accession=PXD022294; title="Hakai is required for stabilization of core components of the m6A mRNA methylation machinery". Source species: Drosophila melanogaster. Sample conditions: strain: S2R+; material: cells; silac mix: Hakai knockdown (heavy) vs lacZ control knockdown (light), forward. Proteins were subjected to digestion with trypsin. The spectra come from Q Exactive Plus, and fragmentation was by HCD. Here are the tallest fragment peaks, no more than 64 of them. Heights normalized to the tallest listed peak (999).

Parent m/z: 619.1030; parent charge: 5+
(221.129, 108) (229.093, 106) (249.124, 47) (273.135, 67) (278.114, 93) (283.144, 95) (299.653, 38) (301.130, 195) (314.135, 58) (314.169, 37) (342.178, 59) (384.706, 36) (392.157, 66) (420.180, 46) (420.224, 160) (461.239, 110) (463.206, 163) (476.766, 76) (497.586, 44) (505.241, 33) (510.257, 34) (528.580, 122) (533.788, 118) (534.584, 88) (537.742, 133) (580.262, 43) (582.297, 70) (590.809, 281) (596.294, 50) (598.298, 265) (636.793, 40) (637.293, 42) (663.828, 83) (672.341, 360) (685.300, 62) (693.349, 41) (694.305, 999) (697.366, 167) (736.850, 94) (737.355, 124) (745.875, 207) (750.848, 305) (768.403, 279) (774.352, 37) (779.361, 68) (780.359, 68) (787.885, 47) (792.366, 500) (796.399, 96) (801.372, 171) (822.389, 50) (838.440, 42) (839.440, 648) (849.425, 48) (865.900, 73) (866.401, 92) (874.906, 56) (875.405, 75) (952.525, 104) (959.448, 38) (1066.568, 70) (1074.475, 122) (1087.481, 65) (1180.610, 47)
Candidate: HYHAAIEHDPTDITFYNNIAAVHFER(+10.01) (prob. 99%)
Mods: a heavy SILAC label on R26; Formula: C134[13C]6H197N35[15N]4O41; Calculated mass: 3090.4612 Da; Bond coverage: 20 of 25; Protein: Stress-induced-phosphoprotein 1 (Stip1, Q9VPN5); Residues: 197-222; Taxon: Drosophila melanogaster; Precursor neutral mass: 3090.479 Da; Residues the ladder does not order: H1-Y2, H3-A5, P10-T11, E25-R26
Assignments:
y2: 314.169
y3: 461.239
y4: 598.298
y4++: 299.653
y5: 697.366
y6: 768.403
y6++: 384.706
y7: 839.440
y7++: 420.224
y8: 952.525
y8++: 476.766
y9: 1066.568
y9++: 533.788
y10: 1180.610
y10++: 590.809
y11++: 672.341
y12++: 745.875
y12+++: 497.586
y13++: 796.399
b2: 301.130
b5: 580.262
b6: 693.349
b7: 822.389
b8: 959.448
b9: 1074.475
b9++: 537.742
b11++: 636.793
b12++: 694.305
b12+++: 463.206
b13++: 750.848
b14++: 801.372
b14+++: 534.584
b15++: 874.906
y10-NH3++: 582.297
y11-NH3++: 663.828
y12-NH3++: 737.355
y13-NH3++: 787.885
b3-H2O: 420.180
b12-H2O++: 685.300
b14-H2O++: 792.366
b15-H2O++: 865.900
a2: 273.135
TF-CO internal: 221.129
NN internal: 229.093
TF internal: 249.124
YN internal: 278.114
DPT internal: 314.135
NNI internal: 342.178
YNN internal: 392.157
YNNI internal: 505.241
b11++ isotope: 637.293
b15-H2O++ isotope: 866.401
b15++ isotope: 875.405